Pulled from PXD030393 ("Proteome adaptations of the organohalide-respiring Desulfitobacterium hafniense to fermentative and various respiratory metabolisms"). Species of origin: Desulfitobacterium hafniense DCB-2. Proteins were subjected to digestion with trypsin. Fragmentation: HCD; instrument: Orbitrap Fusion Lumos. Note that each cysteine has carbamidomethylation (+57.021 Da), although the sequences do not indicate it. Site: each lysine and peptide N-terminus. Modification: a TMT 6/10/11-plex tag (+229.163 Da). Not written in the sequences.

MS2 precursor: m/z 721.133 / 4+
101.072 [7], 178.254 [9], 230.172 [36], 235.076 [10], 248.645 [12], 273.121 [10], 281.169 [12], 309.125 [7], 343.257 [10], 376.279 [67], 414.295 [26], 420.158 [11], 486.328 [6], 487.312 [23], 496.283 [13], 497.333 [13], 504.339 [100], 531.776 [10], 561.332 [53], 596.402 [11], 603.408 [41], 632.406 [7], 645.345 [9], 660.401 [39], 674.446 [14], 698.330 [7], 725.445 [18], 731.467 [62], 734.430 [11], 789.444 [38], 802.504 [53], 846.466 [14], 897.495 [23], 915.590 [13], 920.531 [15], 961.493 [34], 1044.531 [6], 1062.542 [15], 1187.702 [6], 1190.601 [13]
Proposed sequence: LAM(ox)VEGDTQNGSVM(ox)SGQIAGAVQK - 99%
Modifications: oxidation on M3 and oxidation on M14
Monoisotopic mass: 2880.4727 Da
Backbone bonds with an ion: 17 of 23
Protein: Probable nitronate monooxygenase (Dhaf_3819, B8FRS5)
Residues: 264-287
Protein's organism: Desulfitobacterium hafniense
Neutral mass: 2880.503 Da
Residues whose order the peaks leave open: N10-M14, S15-Q17
Peak annotations:
101.072 [7] (imm. Q), 178.254 [9] (?), 230.172 [36] (intact tag), 235.076 [10] (internal M(ox)S), 248.645 [12] (?), 273.121 [10] (internal SGQ), 281.169 [12] (?), 309.125 [7] (?), 343.257 [10] (b1), 376.279 [67] (y1), 414.295 [26] (b2), 420.158 [11] (internal M(ox)SGQ), 486.328 [6] (y2-H2O), 487.312 [23] (y2-NH3), 496.283 [13] (?), 497.333 [13] (b3-CH4SO), 504.339 [100] (y2), 531.776 [10] (?), 561.332 [53] (b3), 596.402 [11] (b4-CH4SO), 603.408 [41] (y3), 632.406 [7] (a4), 645.345 [9] (?), 660.401 [39] (b4), 674.446 [14] (y4), 698.330 [7] (?), 725.445 [18] (b5-CH4SO), 731.467 [62] (y5), 734.430 [11] (?), 789.444 [38] (b5), 802.504 [53] (y6), 846.466 [14] (b6), 897.495 [23] (b7-CH4SO), 915.590 [13] (y7), 920.531 [15] (?), 961.493 [34] (b7), 1044.531 [6] (b8-H2O), 1062.542 [15] (b8), 1187.702 [6] (y10), 1190.601 [13] (b9)